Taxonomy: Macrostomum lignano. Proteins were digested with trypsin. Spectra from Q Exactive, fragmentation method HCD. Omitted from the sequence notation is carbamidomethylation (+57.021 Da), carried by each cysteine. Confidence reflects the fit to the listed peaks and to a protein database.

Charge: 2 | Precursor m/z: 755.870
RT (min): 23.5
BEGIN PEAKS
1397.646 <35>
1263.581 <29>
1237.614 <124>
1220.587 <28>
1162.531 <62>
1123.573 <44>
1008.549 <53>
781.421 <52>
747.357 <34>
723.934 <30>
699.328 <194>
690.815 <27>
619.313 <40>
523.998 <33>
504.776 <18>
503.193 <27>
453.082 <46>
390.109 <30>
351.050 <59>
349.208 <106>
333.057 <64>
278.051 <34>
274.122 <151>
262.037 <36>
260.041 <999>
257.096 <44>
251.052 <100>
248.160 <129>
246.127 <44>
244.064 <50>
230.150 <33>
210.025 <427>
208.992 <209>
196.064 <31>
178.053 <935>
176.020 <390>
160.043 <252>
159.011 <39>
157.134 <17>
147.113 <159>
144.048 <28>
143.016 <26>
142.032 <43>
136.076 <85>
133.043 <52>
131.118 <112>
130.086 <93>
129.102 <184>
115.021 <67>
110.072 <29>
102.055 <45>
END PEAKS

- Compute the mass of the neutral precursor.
  It is 1509.725 Da, since (m/z − 1.00728) × 2 gives that value.

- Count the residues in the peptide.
  A total of 12 residues.

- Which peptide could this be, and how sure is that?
    ICNDQVRFETTK - 0.99

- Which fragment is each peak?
  102.055 [imm(E)] | 129.102 [y1-18] | 130.086 [y1-17] | 133.043 [imm(C(cam))] | 147.113 [y1] | 230.150 [y2-18] | 246.127 [a2] | 248.160 [y2] | 274.122 [b2] | 349.208 [y3] | 390.109 [int. CND] | 503.193 [b4] | 504.776 [y8(2+)] | 619.313 [y10(2+)] | 690.815 [y11-17(2+)] | 699.328 [y11(2+)] | 747.357 [parent-17(2+)] | 781.421 [y6] | 1008.549 [y8] | 1123.573 [y9] | 1162.531 [b9] | 1220.587 [y10-17] | 1237.614 [y10] | 1263.581 [b10] | 1397.646 [y11]

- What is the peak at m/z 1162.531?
  The ion observed at m/z 1162.531 is b9. It represents the first 9 residues (ICNDQVRFE), charge 1+.

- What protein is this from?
  VWFD domain-containing protein (BOX15_Mlig026472g1, A0A267H9D8), residues 1617 to 1628 (other genes whose proteins hold it: 2).

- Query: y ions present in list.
  y1, y2, y3, y6, y8, y9, y10 and y11.